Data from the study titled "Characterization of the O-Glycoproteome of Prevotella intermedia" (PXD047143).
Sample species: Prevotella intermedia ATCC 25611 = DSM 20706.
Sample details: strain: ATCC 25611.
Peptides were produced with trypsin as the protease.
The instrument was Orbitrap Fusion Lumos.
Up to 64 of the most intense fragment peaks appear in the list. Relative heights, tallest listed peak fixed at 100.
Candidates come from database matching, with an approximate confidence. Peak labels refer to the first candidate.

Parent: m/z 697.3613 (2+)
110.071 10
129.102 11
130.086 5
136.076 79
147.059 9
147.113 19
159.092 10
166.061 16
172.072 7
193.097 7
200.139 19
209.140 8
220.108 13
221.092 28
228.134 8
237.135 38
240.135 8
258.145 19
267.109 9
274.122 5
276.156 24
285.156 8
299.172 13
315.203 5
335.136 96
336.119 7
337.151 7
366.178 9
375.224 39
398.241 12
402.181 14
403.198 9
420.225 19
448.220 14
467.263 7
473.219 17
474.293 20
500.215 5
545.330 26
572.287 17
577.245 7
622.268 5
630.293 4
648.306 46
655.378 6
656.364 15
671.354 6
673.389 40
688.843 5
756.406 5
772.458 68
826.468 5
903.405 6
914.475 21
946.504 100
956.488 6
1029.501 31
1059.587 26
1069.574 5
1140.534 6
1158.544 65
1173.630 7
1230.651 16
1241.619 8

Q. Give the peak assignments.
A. {"y1 +K": 147.113, "y2 +E": 276.156, "y3 +V": 375.224, "y4 +V": 474.293, "y5 +A": 545.330, "y6 +Q": 673.389, "y7 +V": 772.458, "y8 +C[Propionamide]": 946.504, "y9 +L": 1059.587, "y10 +N": 1173.630, "y11 +G": 1230.651, "b2 +YG": 221.092, "b3 +N": 335.136, "b4 +L": 448.220, "b5 +C[Propionamide]": 622.268, "y1-H2O": 129.102, "y1-NH3": 130.086, "y2-H2O": 258.145, "y6-H2O": 655.378, "y6-NH3": 656.364, "b8-NH3": 903.405, "a2": 193.097, "a4": 420.225, "precursor-NH3^2": 688.843, "internal GN": 172.072, "internal NL-CO": 200.139, "internal NL": 228.134, "internal C[Propionamide]V": 274.122, "internal GNL": 285.156, "internal VQA": 299.172, "internal VQAV": 398.241, "internal NLC[Propionamide]": 402.181, "internal C[Propionamide]VQA": 473.219, "Imm-Y": 136.076}

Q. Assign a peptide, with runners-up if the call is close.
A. YGNLC[Propionamide]VQAVVEK (prob. 90%)

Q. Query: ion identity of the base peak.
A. Peak m/z 946.504 -> y8: the last 8 residues (CVQAVVEK), charge 1+.

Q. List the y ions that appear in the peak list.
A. y1, y2, y3, y4, y5, y6, y7, y8, y9, y10 and y11.